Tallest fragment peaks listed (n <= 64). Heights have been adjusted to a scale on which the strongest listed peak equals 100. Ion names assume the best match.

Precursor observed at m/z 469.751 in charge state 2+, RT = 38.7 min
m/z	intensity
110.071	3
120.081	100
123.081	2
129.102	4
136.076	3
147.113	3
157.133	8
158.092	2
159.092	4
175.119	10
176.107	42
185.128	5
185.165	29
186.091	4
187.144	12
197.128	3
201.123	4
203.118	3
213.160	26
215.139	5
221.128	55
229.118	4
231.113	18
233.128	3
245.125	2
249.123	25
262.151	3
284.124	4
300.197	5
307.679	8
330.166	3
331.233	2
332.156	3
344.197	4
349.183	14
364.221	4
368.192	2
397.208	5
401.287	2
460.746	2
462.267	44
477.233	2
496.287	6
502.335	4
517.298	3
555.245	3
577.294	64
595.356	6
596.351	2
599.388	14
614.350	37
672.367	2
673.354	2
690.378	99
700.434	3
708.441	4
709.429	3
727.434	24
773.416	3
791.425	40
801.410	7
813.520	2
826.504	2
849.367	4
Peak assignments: 175.119 is y1, 262.151 is y2, 349.183 is y3, 462.267 is y4, 577.294 is y5, 690.378 is y6, 791.425 is y7, 249.123 is b2, 477.233 is b4, 158.092 is y1-NH3, 245.125 is y2-NH3, 332.156 is y3-NH3, 672.367 is y6-H2O, 673.354 is y6-NH3, 773.416 is y7-H2O, 231.113 is b2-H2O, 344.197 is b3-H2O, 221.128 is a2, 460.746 is precursor-H2O++, 187.144 is TL-CO internal, 197.128 is TL-H2O internal, 201.123 is LS internal, 215.139 is TL internal, 229.118 is LD internal, 330.166 is TLD internal, 120.081 is F immonium
Peptide matches:
  FTLDLSSR, 99%
PTMs: none
Chemical formula: C41H67N11O14
Calculated monoisotopic mass: 937.4869 Da
Intensity explained: 64%
Cleavages seen: 7 of 7
Measured neutral mass: 937.487 Da

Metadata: Protease for the digest: trypsin. For these measurements the instrument was Orbitrap Exploris 480 and fragmentation was done by HCD.